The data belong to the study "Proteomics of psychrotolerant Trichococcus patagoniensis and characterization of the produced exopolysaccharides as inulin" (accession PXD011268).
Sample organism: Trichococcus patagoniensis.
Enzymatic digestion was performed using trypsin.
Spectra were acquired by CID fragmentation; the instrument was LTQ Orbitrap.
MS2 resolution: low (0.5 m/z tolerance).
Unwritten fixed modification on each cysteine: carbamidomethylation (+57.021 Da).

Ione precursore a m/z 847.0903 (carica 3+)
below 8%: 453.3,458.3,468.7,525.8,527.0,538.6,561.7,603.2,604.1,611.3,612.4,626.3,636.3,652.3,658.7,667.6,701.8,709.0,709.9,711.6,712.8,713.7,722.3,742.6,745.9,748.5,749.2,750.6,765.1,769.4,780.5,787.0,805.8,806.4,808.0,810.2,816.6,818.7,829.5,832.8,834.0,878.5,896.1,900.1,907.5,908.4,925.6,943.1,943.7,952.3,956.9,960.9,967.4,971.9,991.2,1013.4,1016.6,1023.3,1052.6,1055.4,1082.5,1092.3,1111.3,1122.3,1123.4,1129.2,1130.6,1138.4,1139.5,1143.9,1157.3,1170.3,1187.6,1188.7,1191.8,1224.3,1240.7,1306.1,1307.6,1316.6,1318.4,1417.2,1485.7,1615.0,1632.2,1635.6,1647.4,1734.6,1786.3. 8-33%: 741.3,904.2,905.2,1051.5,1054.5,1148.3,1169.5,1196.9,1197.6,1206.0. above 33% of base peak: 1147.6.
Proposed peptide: RAETPADYFATFDFTGLFKDVK (prob. 0.99)
Mods: none; Elemental formula: C119H171N27O35; Calculated mass: 2538.2431 Da; Error: +2.4 ppm; Backbone bonds with an ion: 13 of 21; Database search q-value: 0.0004; Observed mass: 2538.249 Da; Stretches of unproven order: R1-A6, G16-L17, F18-D20
Peak annotations:
| m/z | ion |
|---|---|
| 636.3 | y5 |
| 806.4 | y7 |
| 907.5 | y8 |
| 1054.5 | y9 |
| 1169.5 | y10 |
| 1316.6 | y11 |
| 1635.6 | y14 |
| 626.3 | b6 |
| 741.3 | b7 |
| 904.2 | b8 |
| 1051.5 | b9 |
| 1122.3 | b10 |
| 1485.7 | b13 |
| 952.3 | b17++ |
| 1147.6 | b20++ |
| 1196.9 | b21++ |
| 1052.6 | b9 13C |
| 1055.4 | y9 13C |
| 1123.4 | b10 13C |
| 1170.3 | y10 13C |